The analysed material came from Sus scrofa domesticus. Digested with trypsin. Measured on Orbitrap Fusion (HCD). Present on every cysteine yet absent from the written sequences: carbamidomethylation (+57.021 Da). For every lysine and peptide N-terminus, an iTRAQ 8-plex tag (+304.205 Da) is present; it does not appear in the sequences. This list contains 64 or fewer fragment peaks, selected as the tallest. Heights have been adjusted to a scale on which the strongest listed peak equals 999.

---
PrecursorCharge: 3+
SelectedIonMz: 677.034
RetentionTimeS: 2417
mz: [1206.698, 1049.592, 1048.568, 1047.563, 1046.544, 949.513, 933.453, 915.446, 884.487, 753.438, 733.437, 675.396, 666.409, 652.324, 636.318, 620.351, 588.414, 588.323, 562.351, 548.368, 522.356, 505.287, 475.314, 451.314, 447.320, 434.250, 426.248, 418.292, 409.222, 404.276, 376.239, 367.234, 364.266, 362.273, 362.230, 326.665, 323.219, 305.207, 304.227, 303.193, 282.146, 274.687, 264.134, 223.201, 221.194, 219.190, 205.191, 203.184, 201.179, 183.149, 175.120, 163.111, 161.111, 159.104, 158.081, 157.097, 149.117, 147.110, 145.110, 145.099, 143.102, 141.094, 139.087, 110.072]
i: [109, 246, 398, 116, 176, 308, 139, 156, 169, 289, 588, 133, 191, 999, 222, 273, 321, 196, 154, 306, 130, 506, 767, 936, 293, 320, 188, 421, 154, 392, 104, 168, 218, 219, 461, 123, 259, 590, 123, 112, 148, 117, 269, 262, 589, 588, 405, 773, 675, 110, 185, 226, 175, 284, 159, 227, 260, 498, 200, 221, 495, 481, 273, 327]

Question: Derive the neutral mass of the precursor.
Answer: 2028.080 Da, calculated as (m/z − 1.00728) × 3.

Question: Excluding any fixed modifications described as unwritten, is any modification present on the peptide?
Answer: Yes, report oxidation on M3.

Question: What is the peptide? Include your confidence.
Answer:
* EAM[Oxidation]PPSIVMSSQK: firm

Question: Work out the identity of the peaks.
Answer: 652.324 b3, 451.314 y1, 505.287 b2, 434.250 b1, 753.438 y4, 264.134 int. PPS-H2O, 588.323 b3-CH4SO, 666.409 y3, 1046.544 b7, 884.487 y5, 915.446 b6-H2O, 562.351 y2-NH3, 282.146 int. PPS, 933.453 b6

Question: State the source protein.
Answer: NADH dehydrogenase [ubiquinone] 1 alpha subcomplex subunit 7 (NDUFA7, A0A8W4F7N8), residues 62 to 74.

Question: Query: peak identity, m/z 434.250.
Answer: m/z 434.250 represents b1, namely the first residue (E), charge 1+.